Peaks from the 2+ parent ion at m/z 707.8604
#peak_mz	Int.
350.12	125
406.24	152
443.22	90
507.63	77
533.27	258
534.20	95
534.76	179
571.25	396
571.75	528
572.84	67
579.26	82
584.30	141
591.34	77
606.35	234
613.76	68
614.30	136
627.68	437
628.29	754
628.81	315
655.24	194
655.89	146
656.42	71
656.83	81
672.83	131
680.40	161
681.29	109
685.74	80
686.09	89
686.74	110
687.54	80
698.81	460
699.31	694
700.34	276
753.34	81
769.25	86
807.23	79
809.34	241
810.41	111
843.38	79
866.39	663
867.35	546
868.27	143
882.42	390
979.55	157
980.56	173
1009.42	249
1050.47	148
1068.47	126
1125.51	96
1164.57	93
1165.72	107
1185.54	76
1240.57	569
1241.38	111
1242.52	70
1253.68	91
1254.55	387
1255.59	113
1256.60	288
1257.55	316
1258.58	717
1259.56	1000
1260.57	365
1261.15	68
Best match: [+304.2071]-TAEFESVGDR
Match probability: 0.99
Modified residues: a TMTpro tag on the N-terminus
Chemical formula: C54[13C]7H96N14[15N]2O22
Monoisotopic mass: 1413.7061 Da
Share of listed intensity explained: 24%
Bonds covered: 7 of 9
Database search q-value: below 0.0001
From protein: Uncharacterized protein (KY5_4213, A0A291QBZ8)
Protein's organism: Streptomyces formicae
Observed mass: 1413.706 Da
Order taken from the database: A2-E3, S6-V7
Fragment assignments: 699.31 = prec-H2O++ | 1240.57 = b9 | 882.42 = b5 | 533.27 = y5 | 1009.42 = y9 | 809.34 = y7 | 606.35 = b3 | 406.24 = b1 | 1050.47 = b7-H2O | 1068.47 = b7 | 1241.38 = b9 iso1 | 810.41 = y7 iso1 | 1125.51 = b8 | 534.20 = y5 iso1 | 753.34 = b4

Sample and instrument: Sample organism: Streptomyces formicae. Sample details: material: whole-cell biomass; medium: SFM agar; time: 5 days growth. The proteins had been digested by trypsin. Fragment spectra were generated by CID and measured on Orbitrap Eclipse. Fragment tolerance: 0.5 m/z.